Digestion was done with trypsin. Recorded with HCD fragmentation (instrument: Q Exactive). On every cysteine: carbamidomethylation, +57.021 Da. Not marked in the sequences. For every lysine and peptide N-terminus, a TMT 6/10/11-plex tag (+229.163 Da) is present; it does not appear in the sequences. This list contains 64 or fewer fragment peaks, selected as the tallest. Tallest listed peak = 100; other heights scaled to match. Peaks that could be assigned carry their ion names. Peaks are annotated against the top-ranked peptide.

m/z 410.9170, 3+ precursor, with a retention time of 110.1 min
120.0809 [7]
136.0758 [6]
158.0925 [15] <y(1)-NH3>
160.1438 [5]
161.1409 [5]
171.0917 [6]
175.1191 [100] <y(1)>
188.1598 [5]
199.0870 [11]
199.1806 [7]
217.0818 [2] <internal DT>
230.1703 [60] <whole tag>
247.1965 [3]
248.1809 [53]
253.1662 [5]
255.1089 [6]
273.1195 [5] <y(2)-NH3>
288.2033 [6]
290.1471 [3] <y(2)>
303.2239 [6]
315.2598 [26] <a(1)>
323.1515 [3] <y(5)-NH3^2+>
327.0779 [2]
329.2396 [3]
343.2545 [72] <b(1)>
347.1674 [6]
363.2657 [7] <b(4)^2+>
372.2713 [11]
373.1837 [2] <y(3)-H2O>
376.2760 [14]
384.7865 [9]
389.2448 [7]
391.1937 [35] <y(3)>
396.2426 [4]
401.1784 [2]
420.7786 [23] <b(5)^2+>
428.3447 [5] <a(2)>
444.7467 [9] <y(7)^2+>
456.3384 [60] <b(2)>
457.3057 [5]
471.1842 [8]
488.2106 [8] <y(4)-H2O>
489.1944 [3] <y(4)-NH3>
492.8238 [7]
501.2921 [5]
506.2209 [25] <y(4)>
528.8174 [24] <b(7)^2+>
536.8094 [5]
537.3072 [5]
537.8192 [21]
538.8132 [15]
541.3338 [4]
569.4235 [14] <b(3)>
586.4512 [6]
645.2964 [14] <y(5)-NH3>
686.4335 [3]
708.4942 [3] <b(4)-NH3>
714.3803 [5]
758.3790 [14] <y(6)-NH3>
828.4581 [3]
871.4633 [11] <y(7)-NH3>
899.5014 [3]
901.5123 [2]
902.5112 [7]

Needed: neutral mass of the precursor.
1229.729 Da, calculated as (m/z − 1.00728) × 3.

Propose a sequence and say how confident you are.
LLLRDTDR (0.99)

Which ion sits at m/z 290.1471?
m/z 290.1471 is y(2): the last 2 residues (DR), charge 1+.

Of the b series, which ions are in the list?
b1, b2, b3, b4, b5 and b7.

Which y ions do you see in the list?
y1, y2, y3, y4 and y7.